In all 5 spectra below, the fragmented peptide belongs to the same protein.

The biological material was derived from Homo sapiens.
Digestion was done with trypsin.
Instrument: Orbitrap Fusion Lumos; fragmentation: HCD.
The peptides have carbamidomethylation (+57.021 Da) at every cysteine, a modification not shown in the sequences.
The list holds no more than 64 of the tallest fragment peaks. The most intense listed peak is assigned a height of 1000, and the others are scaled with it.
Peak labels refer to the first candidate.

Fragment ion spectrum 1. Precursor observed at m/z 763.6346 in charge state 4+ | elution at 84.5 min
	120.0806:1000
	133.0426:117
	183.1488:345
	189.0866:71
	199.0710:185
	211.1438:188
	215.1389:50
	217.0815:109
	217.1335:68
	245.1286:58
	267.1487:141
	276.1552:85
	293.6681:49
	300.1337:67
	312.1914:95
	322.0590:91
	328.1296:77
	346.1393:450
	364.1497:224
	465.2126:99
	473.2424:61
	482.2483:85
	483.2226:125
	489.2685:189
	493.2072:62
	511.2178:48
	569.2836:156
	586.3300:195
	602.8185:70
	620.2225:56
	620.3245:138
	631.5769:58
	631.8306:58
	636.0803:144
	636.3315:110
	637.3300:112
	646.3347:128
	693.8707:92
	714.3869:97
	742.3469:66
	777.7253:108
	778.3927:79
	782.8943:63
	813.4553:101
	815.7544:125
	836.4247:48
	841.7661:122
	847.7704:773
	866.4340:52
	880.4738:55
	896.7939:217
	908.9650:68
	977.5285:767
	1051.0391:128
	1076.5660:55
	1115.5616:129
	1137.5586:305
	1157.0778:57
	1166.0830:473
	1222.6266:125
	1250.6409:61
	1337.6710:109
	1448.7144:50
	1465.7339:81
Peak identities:
276.16: y2 +EK
267.15: y4++ +KE
620.32: y5 +S
880.47: y7 +FL
977.53: y8 +P
489.27: y8++
1137.56: y9 +C
569.28: y9++
1250.64: y10 +L
1337.67: y11 +S
1465.73: y12 +Q
908.97: y15++ +HTI
1051.04: y18++ +GNL
1115.56: y19++ +E
1166.08: y20++ +T
777.73: y20+++
1222.63: y21++ +L
847.77: y22+++ +P
896.79: y23+++ +F
217.08: b2 +ES
364.15: b3 +F
511.22: b4 +F
1448.71: y12-NH3
1157.08: y20-H2O++
199.07: b2-H2O
346.14: b3-H2O
493.21: b4-H2O
189.09: a2
483.22: a4
183.15: int PL-CO
211.14: int PL
215.14: int LT
217.13: int FP-CO
245.13: int FP
312.19: int PLT
120.08: imm. F
133.04: imm. C(cam)
Best hit: ESFFPLTEGNLHTIQSLCPFLSKEEK
Assignment confidence: secure

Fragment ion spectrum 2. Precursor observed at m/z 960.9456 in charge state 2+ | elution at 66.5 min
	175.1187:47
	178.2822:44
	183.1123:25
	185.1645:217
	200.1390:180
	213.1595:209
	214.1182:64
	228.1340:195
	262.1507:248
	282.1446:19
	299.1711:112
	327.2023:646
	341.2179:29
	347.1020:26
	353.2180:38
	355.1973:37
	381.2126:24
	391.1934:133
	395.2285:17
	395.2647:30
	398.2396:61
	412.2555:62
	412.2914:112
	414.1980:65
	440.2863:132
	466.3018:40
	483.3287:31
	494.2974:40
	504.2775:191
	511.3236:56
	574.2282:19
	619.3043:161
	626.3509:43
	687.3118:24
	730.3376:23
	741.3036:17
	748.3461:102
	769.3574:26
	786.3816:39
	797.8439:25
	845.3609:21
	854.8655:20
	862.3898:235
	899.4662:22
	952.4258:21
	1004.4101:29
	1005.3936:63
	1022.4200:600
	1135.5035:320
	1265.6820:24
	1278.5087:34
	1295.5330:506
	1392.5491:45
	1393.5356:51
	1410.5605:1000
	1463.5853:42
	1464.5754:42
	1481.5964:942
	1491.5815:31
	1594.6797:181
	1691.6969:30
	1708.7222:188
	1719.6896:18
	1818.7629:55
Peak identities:
175.12: y1 +R
262.15: y2 +S
391.19: y3 +E
504.28: y4 +L
619.30: y5 +D
748.35: y6 +E
862.39: y7 +N
1022.42: y8 +C
1135.50: y9 +L
1295.53: y10 +C
1410.56: y11 +D
1481.60: y12 +A
741.30: y12++
1594.68: y13 +L
797.84: y13++
1708.72: y14 +N
854.87: y14++
213.16: b2 +LV
327.20: b3 +N
440.29: b4 +L
511.32: b5 +A
626.35: b6 +D
786.38: b7 +C
899.47: b8 +L
730.34: y6-H2O
845.36: y7-NH3
1004.41: y8-H2O
1005.39: y8-NH3
1278.51: y10-NH3
1392.55: y11-H2O
1393.54: y11-NH3
1463.59: y12-H2O
1464.58: y12-NH3
1691.70: y14-NH3
494.30: b5-NH3
769.36: b7-NH3
185.16: a2
412.29: a4
483.33: a5
952.43: p-NH3++
200.14: int NL-CO
214.12: int VN
228.13: int NL
299.17: int NLA
347.10: int ADC
398.24: int VNLA
414.20: int NLAD
Best hit: LVNLADCLCNEDLESR
Assignment confidence: secure

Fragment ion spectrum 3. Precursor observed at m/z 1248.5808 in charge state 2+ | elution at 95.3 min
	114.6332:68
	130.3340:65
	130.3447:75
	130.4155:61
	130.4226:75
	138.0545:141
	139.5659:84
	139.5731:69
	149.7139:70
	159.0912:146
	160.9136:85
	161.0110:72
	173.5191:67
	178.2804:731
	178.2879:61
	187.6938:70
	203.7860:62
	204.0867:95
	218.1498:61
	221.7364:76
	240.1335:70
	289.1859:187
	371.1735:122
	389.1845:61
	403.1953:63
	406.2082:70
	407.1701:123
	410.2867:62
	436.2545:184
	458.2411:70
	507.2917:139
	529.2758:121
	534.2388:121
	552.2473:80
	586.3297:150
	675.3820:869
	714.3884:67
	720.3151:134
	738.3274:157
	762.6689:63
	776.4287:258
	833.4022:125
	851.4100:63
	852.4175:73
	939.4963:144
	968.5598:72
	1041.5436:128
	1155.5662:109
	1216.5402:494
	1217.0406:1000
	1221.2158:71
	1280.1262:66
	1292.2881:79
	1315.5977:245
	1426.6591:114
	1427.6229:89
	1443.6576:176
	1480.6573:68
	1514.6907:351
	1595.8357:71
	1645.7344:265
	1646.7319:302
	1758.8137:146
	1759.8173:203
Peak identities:
218.15: y2 +AK
289.19: y3 +A
436.25: y4 +F
507.29: y5 +A
675.38: y7 +PA
776.43: y8 +T
939.50: y9 +Y
1155.57: y11 +DT
1315.60: y12 +C
1443.66: y13 +Q
1514.69: y14 +A
1645.73: y15 +M
1758.81: y16 +L
389.18: b4
552.25: b5 +Y
738.33: b6 +W
851.41: b7 +L
371.17: b4-H2O
534.24: b5-H2O
720.32: b6-H2O
833.40: b7-H2O
240.13: int PAA
407.17: int GYW
458.24: int PAAFA
529.28: int PAAFAA
159.09: imm. W
1646.73: y15 iso1
1759.82: y16 iso1
Best hit: SLMGYWLMAQCDTYTPAAFAAK
Assignment confidence: probable

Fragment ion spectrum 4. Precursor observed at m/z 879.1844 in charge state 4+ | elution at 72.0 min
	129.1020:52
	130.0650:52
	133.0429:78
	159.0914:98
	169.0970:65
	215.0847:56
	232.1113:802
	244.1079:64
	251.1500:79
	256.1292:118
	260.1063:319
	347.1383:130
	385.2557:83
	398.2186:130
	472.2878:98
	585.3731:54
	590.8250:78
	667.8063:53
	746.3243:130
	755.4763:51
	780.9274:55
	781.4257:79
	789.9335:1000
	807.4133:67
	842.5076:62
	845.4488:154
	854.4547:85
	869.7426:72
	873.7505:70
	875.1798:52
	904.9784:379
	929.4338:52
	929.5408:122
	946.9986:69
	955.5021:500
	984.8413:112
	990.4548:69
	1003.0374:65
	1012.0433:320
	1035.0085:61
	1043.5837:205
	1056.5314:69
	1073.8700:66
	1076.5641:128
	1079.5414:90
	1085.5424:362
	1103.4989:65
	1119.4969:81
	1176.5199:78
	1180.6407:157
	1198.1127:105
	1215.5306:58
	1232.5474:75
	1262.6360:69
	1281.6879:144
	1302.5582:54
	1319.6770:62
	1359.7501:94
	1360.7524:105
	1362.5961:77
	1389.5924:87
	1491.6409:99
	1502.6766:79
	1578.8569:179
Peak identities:
385.26: y3 +PLR
472.29: y4 +S
585.37: y5 +L
755.48: y7 +GL
842.51: y8 +S
929.54: y9 +S
1043.58: y10 +N
1180.64: y11 +H
590.83: y11++
1281.69: y12 +T
1578.86: y15 +PSL
789.93: y15++
854.45: y16++ +E
904.98: y17++ +T
955.50: y18++ +T
1012.04: y19++ +L
1076.56: y20++ +E
1198.11: y22++ +GW
1262.64: y23++ +E
1056.53: y29+++
1085.54: y30+++ +S
260.11: b2 +CV
347.14: b3 +S
990.45: b9
1119.50: b10 +E
1176.52: b11 +G
1362.60: b12 +W
1491.64: b13 +E
746.32: b13++
780.93: y15-H2O++
781.43: y15-NH3++
845.45: y16-H2O++
1003.04: y19-H2O++
133.04: a1
232.11: a2
244.11: int GW
159.09: imm. W
Best hit: CVSSEGEKIEGWELTTEPSLTHNSSGLLSPLR
Assignment confidence: secure

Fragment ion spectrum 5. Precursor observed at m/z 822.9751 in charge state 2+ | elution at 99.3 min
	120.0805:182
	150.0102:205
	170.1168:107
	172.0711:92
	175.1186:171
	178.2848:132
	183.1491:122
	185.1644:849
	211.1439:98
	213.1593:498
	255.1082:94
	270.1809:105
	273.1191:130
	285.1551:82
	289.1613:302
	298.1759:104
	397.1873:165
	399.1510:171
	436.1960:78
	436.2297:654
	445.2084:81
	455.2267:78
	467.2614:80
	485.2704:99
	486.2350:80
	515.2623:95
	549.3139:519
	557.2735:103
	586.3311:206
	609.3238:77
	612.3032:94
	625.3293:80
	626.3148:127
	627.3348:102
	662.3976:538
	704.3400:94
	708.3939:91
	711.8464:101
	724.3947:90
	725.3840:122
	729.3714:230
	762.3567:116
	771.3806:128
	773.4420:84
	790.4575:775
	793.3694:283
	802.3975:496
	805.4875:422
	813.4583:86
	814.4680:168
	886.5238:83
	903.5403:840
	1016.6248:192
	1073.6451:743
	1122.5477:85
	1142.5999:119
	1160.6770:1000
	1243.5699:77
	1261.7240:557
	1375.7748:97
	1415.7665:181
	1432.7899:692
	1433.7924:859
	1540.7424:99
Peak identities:
175.12: y1 +R
289.16: y2 +N
436.23: y3 +F
549.31: y4 +L
662.40: y5 +L
790.46: y6 +Q
903.54: y7 +L
1016.62: y8 +L
1073.65: y9 +G
1160.68: y10 +S
1261.72: y11 +T
1375.77: y12 +N
1432.79: y13 +G
773.44: y14++ +L
213.16: b2 +VL
270.18: b3 +G
485.27: b5 +NT
1415.77: y13-NH3
467.26: b5-H2O
612.30: b7-NH3
724.39: b8-H2O
725.38: b8-NH3
185.16: a2
814.47: p-NH3++
172.07: int GN
255.11: int GNT-H2O
273.12: int GNT
285.16: int LGN
120.08: imm. F
1433.79: y13 iso1
Best hit: VLGNTSGLLQLLFNR
Assignment confidence: secure

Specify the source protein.
E3 ubiquitin-protein ligase listerin (LTN1, O94822).